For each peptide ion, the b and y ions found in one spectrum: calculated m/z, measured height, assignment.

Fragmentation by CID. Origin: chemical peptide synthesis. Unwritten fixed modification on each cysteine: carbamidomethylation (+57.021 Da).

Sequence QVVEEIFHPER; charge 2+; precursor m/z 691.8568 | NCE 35
228.134|69(b2) 304.162|27(y2) 327.203|85(b3) 343.174|15(y5(2+)) 399.716|27(y6(2+)) 401.214|999(y3) 456.245|39(b4) 464.238|66(y7(2+)) 491.753|56(b8(2+)) 528.759|90(y8(2+))
538.273|647(y4) 540.280|40(b9(2+)) 578.293|211(y9(2+)) 585.288|233(b5) 604.801|44(b10(2+)) 627.828|159(y10(2+)) 685.342|786(y5) 698.372|59(b6) 798.426|213(y6) 845.440|239(b7)
927.468|246(y7) 982.499|516(b8) 1056.511|311(y8) 1079.552|19(b9) 1155.579|383(y9) 1208.595|102(b10) 1254.648|42(y10)

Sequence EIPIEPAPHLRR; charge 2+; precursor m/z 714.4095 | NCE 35
243.134|205(b2) 331.220|23(y2) 340.187|49(b3) 375.230|33(y6(2+)) 444.304|39(y3) 453.271|48(b4) 488.278|49(y8(2+)) 544.820|363(y9(2+)) 549.303|112(b10(2+)) 581.363|146(y4)
582.313|374(b5) 593.346|62(y10(2+)) 627.354|69(b11(2+)) 649.888|201(y11(2+)) 678.416|206(y5) 679.366|216(b6) 749.453|45(y6) 750.403|13(b7) 846.506|999(y7) 847.456|349(b8)
975.548|33(y8) 984.515|10(b9) 1088.632|22(y9) 1097.599|41(b10) 1185.685|155(y10) 1253.700|57(b11) 1298.769|75(y11)

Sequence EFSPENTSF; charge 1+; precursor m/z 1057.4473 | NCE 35
354.166|1(y3) 364.150|3(b3) 461.203|7(b4) 468.209|25(y4) 590.246|26(b5) 597.251|6(y5) 694.304|999(y6) 704.289|65(b6) 781.336|421(y7) 805.336|154(b7)
892.368|185(b8) 928.405|4(y8)

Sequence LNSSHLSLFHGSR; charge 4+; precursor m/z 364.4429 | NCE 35
152.749|4(y4(3+)) 160.090|2(y3(2+)) 175.119|56(y1) 228.134|999(b2) 228.619|999(y4(2+)) 239.466|158(y6(3+)) 262.151|66(y2) 270.132|199(b5(2+)) 302.154|142(y5(2+)) 306.171|99(y8(3+))
315.166|54(b3) 319.172|486(y3) 326.674|77(b6(2+)) 351.858|864(y9(3+)) 358.696|127(y6(2+)) 380.868|590(y10(3+)) 398.540|113(b11(3+)) 402.198|763(b4) 402.212|763(y7(2+)) 426.732|155(b8(2+))
427.551|526(b12(3+)) 456.231|162(y4) 458.754|780(y8(2+)) 500.267|16(b9(2+)) 527.283|228(y9(2+)) 539.257|97(b5) 570.799|147(y10(2+)) 597.307|5(b11(2+)) 603.300|56(y5) 614.315|73(y11(2+))
652.341|3(b6) 716.384|3(y6) 739.373|17(b7) 803.416|8(y7) 852.457|8(b8) 916.500|3(y8)

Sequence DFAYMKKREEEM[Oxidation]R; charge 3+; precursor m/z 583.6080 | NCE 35
175.119|45(y1) 226.102|17(y3(2+)) 263.103|173(b2) 290.623|5(y4(2+)) 322.154|112(y2) 334.140|87(b3) 355.145|10(y5(2+)) 433.195|84(y6(2+)) 451.197|95(y3) 497.203|188(b4)
497.243|188(y7(2+)) 561.290|265(y8(2+)) 626.810|377(y9(2+)) 628.244|55(b5) 649.814|45(b10(2+)) 708.342|711(y10(2+)) 709.282|167(y5) 714.335|336(b11(2+)) 743.861|999(y11(2+)) 756.339|14(b6)
787.853|74(b12(2+)) 817.395|9(y12(2+)) 865.383|5(y6) 884.433|20(b7) 993.478|6(y7)

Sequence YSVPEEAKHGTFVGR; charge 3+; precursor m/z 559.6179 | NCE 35
166.108|1(y3(2+)) 175.119|4(y1) 232.140|4(y2) 251.103|46(b2) 290.166|1(y5(2+)) 318.677|1(y6(2+)) 331.209|7(y3) 350.171|13(b3) 387.206|36(y7(2+)) 447.224|3(b4)
451.254|6(y8(2+)) 452.724|2(b8(2+)) 478.277|25(y4) 521.254|12(b9(2+)) 549.764|10(b10(2+)) 551.294|37(y10(2+)) 579.325|12(y5) 600.288|12(b11(2+)) 636.346|39(y6) 664.341|999(y12(2+))
673.822|4(b12(2+)) 705.309|17(b6) 713.875|239(y13(2+)) 723.357|7(b13(2+)) 751.867|3(b14(2+)) 757.392|122(y14(2+)) 773.405|47(y7) 776.346|3(b7) 901.500|4(y8) 904.441|5(b8)
972.537|5(y9) 1098.521|1(b10) 1101.580|1(y10) 1230.623|1(y11)

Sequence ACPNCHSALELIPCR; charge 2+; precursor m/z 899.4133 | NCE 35
329.128|84(b3) 335.150|27(y2) 414.150|32(b7(2+)) 432.202|469(y3) 443.171|27(b4) 486.271|49(y8(2+)) 506.210|63(b9(2+)) 529.787|21(y9(2+)) 545.286|150(y4) 598.316|63(y10(2+))
603.201|142(b5) 627.274|14(b11(2+)) 658.370|122(y5) 678.332|58(y11(2+)) 732.342|81(b13(2+)) 735.353|32(y12(2+)) 740.260|221(b6) 783.879|999(y13(2+)) 787.413|127(y6) 812.357|33(b14(2+))
827.292|193(b7) 863.895|79(y14(2+)) 971.534|129(y8) 1011.414|90(b9) 1058.566|164(y9) 1140.456|151(b10) 1195.625|172(y10) 1253.540|277(b11) 1355.656|67(y11) 1366.624|766(b12)
1463.677|34(b13) 1469.699|22(y12) 1566.752|89(y13) 1623.708|49(b14)

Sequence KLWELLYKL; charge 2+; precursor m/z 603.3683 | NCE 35
242.186|64(b2) 260.197|189(y2) 279.158|3(b4(2+)) 325.218|27(y5(2+)) 389.739|3(y6(2+)) 392.242|4(b6(2+)) 423.260|155(y3) 428.266|48(b3) 473.773|24(b7(2+)) 482.779|15(y7(2+))
536.344|109(y4) 537.821|126(b8(2+)) 539.321|65(y8(2+)) 557.308|103(b4) 649.428|130(y5) 670.392|157(b5) 778.471|108(y6) 783.476|452(b6) 946.540|999(b7) 964.550|503(y7)
1074.635|90(b8) 1077.634|354(y8)